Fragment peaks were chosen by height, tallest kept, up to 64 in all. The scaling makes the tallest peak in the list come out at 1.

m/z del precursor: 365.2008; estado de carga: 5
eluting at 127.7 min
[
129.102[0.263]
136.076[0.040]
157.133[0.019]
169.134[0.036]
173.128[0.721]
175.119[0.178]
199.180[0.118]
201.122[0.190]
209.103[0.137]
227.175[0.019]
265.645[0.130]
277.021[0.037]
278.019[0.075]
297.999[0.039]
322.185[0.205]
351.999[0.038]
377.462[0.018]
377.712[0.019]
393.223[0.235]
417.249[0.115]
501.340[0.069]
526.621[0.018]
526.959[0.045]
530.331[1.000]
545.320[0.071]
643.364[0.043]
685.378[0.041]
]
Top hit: IMAHLAKDEGLLHAFR
Reliability: 90%
Mods: none
Molecular formula: C82H132N24O21S
Monoisotopic mass: 1820.9720 Da
Mass error: -2.4 ppm
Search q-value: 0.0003
Observed mass: 1820.968 Da
Matched peaks:
| m/z | ion |
|---|---|
| 175.12 | y1+ |
| 322.19 | y2+ |
| 393.22 | y3+ |
| 265.65 | y4++ |
| 643.36 | y5+ |
| 685.38 | y12++ |
| 526.62 | y14+++ |

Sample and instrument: The biological source of the sample is Pseudomonas putida KT2440. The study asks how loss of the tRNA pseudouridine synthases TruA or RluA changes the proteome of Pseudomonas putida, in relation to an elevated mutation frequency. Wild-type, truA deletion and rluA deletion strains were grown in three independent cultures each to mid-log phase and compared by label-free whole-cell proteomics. Sample details: strain: PaW85 (KT2440 isogenic); material: whole cells; genotype: rluA deletion; medium: M9 glucose + casamino acids; time: mid-log phase. Digest: trypsin. Instrument: LTQ Orbitrap XL.